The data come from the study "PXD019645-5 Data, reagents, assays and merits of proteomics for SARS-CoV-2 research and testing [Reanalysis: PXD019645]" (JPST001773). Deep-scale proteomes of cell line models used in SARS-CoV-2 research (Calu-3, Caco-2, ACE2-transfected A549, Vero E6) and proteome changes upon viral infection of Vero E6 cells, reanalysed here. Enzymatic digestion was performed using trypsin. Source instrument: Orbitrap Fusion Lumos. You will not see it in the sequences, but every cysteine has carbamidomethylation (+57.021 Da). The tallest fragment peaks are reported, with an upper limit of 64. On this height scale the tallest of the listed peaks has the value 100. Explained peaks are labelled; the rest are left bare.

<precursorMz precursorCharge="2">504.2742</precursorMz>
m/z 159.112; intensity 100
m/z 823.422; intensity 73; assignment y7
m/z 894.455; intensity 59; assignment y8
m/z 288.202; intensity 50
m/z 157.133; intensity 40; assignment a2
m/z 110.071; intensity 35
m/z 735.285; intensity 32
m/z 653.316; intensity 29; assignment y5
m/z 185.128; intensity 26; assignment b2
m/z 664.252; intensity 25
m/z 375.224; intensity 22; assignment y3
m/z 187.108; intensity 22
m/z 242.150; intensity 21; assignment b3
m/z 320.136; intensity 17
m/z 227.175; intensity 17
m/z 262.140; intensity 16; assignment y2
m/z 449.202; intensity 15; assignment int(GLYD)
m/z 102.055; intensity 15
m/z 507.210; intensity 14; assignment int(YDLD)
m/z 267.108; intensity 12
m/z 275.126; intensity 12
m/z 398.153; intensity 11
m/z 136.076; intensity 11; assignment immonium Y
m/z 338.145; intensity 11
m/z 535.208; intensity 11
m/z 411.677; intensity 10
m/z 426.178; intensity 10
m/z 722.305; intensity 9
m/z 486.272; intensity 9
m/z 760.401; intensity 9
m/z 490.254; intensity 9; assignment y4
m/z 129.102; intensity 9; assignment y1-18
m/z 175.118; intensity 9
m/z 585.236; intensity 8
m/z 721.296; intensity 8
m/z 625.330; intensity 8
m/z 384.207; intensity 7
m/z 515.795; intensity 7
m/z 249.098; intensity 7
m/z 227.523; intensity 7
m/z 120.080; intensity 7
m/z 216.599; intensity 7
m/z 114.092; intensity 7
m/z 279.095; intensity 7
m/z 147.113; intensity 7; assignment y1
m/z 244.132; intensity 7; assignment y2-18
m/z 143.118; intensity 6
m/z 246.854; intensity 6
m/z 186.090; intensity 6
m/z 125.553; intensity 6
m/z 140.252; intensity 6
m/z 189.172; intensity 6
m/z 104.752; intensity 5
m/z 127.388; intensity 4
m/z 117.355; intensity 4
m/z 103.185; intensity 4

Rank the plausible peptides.
IAGLYDLDK [99%]

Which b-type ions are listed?
b2 and b3.

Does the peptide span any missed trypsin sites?
It has none.

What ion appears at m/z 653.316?
m/z 653.316 is assigned as y5, that is, the last 5 residues (YDLDK), charge 1+.